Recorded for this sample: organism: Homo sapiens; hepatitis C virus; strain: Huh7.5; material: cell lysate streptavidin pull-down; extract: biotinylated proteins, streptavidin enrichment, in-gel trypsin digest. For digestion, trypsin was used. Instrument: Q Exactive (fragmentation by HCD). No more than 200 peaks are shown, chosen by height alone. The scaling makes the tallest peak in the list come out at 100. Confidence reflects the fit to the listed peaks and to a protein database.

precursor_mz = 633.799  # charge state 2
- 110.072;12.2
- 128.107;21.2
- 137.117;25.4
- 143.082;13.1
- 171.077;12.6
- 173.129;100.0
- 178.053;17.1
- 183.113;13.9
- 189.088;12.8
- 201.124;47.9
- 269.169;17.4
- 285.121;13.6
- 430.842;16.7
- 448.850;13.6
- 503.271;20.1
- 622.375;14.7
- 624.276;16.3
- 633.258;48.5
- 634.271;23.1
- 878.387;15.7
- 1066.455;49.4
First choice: VTSTNNM(+15.99)AYNK(+8.01) (fair, 75%)
Fragment matches: 269.17 y2, 503.27 y4, 878.39 y7, 1066.46 y9, 201.12 b2, 137.12 y1-H2O, 183.11 b2-H2O, 173.13 a2, 171.08 int. TS-H2O, 189.09 int. TS